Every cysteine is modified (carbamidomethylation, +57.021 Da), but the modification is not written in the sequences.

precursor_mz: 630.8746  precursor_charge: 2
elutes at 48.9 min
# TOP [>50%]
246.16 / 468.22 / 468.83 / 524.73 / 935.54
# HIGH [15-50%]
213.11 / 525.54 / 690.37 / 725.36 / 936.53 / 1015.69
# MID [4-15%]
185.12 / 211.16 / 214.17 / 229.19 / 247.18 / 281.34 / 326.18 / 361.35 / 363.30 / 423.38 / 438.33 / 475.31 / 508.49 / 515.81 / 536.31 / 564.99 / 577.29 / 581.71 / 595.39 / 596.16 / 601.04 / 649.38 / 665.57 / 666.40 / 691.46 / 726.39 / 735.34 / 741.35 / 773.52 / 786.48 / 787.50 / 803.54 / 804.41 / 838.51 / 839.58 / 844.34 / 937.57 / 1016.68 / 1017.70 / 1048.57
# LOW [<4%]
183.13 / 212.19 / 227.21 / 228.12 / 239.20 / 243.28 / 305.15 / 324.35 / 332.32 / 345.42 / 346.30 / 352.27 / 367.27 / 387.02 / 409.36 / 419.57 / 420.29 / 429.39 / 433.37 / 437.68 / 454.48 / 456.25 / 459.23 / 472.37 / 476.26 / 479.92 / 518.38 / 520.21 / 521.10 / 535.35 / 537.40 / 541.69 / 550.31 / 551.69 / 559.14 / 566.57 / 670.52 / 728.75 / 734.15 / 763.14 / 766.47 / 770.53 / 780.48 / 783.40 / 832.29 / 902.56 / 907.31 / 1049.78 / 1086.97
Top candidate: VLLPLLHNDAR
Estimated confidence: 99%
Modifications: none
Monoisotopic mass: 1259.7350 Da
Mass error: -0.3 ppm
Bonds covered: 7 of 10
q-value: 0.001
Observed mass: 1259.735 Da
Residues the ladder does not order: V1-L2, N8-D9, A10-R11
Matched peaks: 185.12 a2, 213.11 b2, 228.12 y2-H2O, 229.19 y2-NH3, 246.16 y2, 326.18 b3, 423.38 b4, 468.22 y8++, 475.31 y4, 476.26 y4 iso1, 508.49 b9++ or a5, 518.38 b5-H2O, 524.73 y9++, 536.31 b5, 537.40 b5 iso1, 595.39 y5-NH3, 649.38 b6, 725.36 y6, 726.39 y6 iso1, 786.48 b7, 838.51 y7, 839.58 y7 iso1, 935.54 y8, 936.53 y8 iso1, 1015.69 b9, 1016.68 b9 iso1, 1048.57 y9

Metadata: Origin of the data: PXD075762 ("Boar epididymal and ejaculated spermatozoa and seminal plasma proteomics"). The sample comes from Sus scrofa domesticus. Sample details: strain: Pietrain; material: epididymal spermatozoa; health: mature fertile; fraction: gel band 15; extract: SDS extraction, SDS-PAGE in-gel tryptic digest. Proteins were subjected to digestion with trypsin. Fragmentation: CID; instrument: LTQ Orbitrap Velos. MS2 resolution: low (0.5 m/z tolerance).